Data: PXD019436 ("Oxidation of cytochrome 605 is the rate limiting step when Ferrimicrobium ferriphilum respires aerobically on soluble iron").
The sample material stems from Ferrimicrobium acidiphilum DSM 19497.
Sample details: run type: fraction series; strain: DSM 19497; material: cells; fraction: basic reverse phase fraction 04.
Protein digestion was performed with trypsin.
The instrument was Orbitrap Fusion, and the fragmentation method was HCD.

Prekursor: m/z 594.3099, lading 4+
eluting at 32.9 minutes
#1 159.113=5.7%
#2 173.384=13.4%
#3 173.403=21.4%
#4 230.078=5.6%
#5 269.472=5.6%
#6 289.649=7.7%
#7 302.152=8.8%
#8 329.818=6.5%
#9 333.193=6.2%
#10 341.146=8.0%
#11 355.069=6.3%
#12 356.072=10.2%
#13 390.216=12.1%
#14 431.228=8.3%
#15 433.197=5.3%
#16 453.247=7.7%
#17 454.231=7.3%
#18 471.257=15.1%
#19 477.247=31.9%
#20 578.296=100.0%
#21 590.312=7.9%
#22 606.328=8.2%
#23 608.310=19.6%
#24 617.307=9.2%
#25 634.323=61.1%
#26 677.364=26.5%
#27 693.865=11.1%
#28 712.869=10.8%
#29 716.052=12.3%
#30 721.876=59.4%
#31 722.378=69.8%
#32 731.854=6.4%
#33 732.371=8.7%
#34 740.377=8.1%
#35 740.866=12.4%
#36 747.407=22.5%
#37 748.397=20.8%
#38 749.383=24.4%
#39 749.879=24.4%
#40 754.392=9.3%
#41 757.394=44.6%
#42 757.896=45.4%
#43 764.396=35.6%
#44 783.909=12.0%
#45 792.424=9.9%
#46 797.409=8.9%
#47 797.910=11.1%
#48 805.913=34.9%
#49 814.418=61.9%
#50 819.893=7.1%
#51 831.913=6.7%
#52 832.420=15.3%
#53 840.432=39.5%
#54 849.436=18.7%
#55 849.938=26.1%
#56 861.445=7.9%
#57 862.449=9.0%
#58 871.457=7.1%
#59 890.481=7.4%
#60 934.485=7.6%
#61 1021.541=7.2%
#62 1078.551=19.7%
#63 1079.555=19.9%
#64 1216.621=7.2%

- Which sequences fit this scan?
  NDKLYINAGGIHGSGLSVTSGWK (prob. 99%)

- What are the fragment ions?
  333.193 -> y2 | 390.216 -> y3 | 477.247 -> y4 | 578.296 -> y5 | 289.649 -> y5^2 | 677.364 -> y6 | 764.396 -> y7 | 1021.541 -> y10 | 1078.551 -> y11 | 608.310 -> y12^2 | 721.876 -> y15^2 | 757.394 -> y16^2 | 814.418 -> y17^2 | 230.078 -> b2 | 471.257 -> b4 | 634.323 -> b5 | 747.407 -> b6 | 861.445 -> b7 | 431.228 -> b7^2 | 749.383 -> b15^2 | 805.913 -> b16^2 | 849.436 -> b17^2 | 712.869 -> y15-H2O^2 | 748.397 -> y16-H2O^2 | 862.449 -> y18-NH3^2 | 341.146 -> b3-NH3 | 453.247 -> b4-H2O | 454.231 -> b4-NH3 | 740.377 -> b15-H2O^2 | 740.866 -> b15-NH3^2 | 797.409 -> b16-NH3^2 | 840.432 -> b17-H2O^2 | 606.328 -> a5 | 722.378 -> y15^2 iso1 | 749.879 -> b15^2 iso1 | 757.896 -> y16^2 iso1 | 797.910 -> b16-NH3^2 iso1 | 849.938 -> b17^2 iso1 | 1079.555 -> y11 iso1

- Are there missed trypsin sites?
  1 left uncut: after K3.